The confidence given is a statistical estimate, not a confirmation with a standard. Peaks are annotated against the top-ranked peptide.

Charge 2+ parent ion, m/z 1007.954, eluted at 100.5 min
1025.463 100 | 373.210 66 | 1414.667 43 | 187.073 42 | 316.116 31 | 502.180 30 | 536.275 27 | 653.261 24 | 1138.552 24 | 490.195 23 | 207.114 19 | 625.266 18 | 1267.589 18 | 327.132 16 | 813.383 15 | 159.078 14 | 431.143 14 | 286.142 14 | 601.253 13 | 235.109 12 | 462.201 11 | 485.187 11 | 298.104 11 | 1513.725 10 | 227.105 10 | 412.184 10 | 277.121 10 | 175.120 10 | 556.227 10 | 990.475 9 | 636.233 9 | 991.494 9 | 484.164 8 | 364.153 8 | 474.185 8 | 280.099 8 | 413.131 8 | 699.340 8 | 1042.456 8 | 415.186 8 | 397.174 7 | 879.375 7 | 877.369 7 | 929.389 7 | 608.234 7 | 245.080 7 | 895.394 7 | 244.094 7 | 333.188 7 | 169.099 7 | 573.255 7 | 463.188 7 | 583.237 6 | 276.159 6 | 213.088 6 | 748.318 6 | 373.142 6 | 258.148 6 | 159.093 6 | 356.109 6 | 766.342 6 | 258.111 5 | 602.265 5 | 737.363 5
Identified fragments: 159.08 is a2, 187.07 is b2, 213.09 is PD internal, 227.11 is PE internal, 245.08 is EN(+0.98) internal, 258.15 is y2-H2O, 276.16 is y2, 277.12 is FE internal, 286.14 is N(+0.98)AV internal, 298.10 is b3-H2O, 316.12 is b3, 327.13 is PDN internal, 373.21 is y3, 413.13 is b4-H2O, 415.19 is EN(+0.98)AV internal, 431.14 is b4, 474.19 is a5, 484.16 is b5-H2O, 490.20 is PDNY internal, 502.18 is b5, 536.28 is y4, 573.26 is a6, 583.24 is b6-H2O, 601.25 is b6, 653.26 is PDNYY internal, 699.34 is y5, 748.32 is b7, 813.38 is y6, 877.37 is b8, 1025.46 is y8, 1138.55 is y9, 1267.59 is y10, 1414.67 is y11, 1513.73 is y12
Best hit: GEEN(+0.98)AVFEIPDNYYPEK (99%)
Modified residues: deamidation on N4; Formula: C91H127N19O33; Bond coverage: 13 of 16; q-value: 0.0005; Order not shown by the fragments: G1-E2, P10-D11, E16-K17

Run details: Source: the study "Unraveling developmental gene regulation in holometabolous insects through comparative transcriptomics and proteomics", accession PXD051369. Sample organism: Bombyx mori. Enzyme used for proteolysis: trypsin. Fragmentation by HCD; spectra measured on Orbitrap Exploris 480.